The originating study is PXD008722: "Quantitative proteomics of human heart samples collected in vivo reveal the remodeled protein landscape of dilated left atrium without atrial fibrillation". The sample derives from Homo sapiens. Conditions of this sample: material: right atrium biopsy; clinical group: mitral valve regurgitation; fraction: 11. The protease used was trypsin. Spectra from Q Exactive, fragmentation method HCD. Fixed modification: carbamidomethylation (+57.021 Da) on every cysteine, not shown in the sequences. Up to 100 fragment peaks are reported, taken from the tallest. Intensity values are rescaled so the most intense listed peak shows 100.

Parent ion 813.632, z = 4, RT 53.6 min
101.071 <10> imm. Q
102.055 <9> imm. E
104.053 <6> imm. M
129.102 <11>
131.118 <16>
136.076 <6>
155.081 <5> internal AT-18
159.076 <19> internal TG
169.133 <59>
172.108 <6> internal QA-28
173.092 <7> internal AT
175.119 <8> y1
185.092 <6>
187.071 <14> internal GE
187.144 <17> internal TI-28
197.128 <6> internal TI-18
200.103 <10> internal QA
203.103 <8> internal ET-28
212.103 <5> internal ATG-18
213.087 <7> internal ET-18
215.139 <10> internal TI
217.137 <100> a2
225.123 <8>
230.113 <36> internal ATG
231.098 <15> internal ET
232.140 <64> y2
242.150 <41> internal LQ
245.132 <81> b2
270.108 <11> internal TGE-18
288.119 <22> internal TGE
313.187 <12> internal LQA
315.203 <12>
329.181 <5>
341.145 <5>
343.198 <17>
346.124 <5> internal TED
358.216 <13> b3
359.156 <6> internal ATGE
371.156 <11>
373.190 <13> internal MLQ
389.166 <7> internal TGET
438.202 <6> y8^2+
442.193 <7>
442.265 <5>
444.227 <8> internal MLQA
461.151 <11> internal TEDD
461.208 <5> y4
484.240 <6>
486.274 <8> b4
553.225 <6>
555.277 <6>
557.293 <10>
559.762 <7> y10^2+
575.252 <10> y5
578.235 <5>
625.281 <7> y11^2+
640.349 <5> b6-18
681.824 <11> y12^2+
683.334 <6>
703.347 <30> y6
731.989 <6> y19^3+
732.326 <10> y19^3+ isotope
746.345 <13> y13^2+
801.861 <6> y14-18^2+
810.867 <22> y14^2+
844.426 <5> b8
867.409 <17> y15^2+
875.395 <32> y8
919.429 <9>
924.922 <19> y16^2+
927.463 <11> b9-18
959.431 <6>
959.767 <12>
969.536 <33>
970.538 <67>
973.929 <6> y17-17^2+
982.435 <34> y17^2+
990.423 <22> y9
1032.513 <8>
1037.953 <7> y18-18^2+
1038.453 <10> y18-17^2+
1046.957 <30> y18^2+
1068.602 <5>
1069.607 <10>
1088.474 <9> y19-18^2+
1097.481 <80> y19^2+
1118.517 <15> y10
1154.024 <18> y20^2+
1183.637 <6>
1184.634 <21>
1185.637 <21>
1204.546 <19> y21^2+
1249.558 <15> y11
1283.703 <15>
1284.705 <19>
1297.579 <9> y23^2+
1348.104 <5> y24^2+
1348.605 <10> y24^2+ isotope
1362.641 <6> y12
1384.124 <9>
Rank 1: IMLQATGETITEDDIEELMKDGDKNNDGR (confident)
Chemical formula: C132H219N37O54S2
Calculated monoisotopic mass: 3250.4970 Da
Cleavages seen: 24 of 28
Protein's organism: Homo sapiens
Residues the ladder does not order: I1-M2, G7-E8, G22-D23, N26-D27